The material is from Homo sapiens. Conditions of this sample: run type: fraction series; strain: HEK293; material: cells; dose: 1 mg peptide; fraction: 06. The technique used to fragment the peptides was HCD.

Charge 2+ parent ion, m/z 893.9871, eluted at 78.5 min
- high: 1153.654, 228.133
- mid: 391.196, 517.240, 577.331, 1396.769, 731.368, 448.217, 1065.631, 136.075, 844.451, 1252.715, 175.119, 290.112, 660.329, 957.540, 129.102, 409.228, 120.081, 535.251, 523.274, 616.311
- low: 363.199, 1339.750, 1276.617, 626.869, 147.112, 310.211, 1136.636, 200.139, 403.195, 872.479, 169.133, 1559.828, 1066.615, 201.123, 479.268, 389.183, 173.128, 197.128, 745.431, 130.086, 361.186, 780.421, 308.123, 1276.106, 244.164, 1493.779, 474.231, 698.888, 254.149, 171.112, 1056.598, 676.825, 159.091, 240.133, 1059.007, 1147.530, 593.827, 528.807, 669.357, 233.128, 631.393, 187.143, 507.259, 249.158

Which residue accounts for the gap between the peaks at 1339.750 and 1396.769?
The two peaks differ by 57.019; this matches glycine (G), residue mass 57.021.

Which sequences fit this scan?
[+43.0058]-ALYGSVPVLLAHNPHR, probability 0.99

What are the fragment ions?
136.075  Y immonium
169.133  VP-CO internal
175.119  y_1
197.128  VP internal
200.139  a_2
228.133  b_2
290.112  YGS-H2O internal
308.123  YGS internal
310.211  PVL internal
363.199  a_3
391.196  b_3
409.228  y_3
448.217  b_4
479.268  y_8++
517.240  b_5-H2O
523.274  y_4
528.807  y_9++
535.251  b_5
577.331  y_10++
616.311  b_6-H2O
626.869  y_11++
631.393  PVLLAH internal
660.329  y_5
698.888  y_13++
731.368  b_7
780.421  y_14++
844.451  y_7
957.540  y_8
1056.598  b_10
1136.636  y_10-NH3
1153.654  y_10
1252.715  y_11
1339.750  y_12
1396.769  y_13
1559.828  y_14

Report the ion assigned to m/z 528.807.
m/z 528.807: y_9++, the last 9 residues (VLLAHNPHR), charge 2+.

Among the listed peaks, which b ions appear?
b2, b3, b4, b5, b7 and b10.